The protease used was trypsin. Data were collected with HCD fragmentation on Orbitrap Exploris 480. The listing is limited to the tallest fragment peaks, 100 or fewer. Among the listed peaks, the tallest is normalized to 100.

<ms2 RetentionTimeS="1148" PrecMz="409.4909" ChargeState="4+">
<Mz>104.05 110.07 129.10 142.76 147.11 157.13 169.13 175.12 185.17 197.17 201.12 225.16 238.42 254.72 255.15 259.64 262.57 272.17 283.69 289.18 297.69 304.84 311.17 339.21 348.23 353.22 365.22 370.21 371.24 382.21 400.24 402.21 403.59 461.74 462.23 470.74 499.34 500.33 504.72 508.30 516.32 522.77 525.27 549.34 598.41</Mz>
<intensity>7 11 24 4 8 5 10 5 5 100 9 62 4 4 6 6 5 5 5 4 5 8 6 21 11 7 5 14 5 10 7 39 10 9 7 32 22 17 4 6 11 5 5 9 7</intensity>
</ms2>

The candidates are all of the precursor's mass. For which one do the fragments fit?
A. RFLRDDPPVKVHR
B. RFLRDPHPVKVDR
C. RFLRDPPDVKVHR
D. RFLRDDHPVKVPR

Result: D, RFLRDDHPVKVPR.

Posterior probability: 0.99
Matched peaks:
110.07,H immonium
175.12,y1
255.15,y2-NH3
272.17,y2
348.23,y6++
371.24,y3
400.24,b3-NH3
402.21,b6++
461.74,b7-H2O++
462.23,b7-NH3++
470.74,b7++
499.34,y4
598.41,y5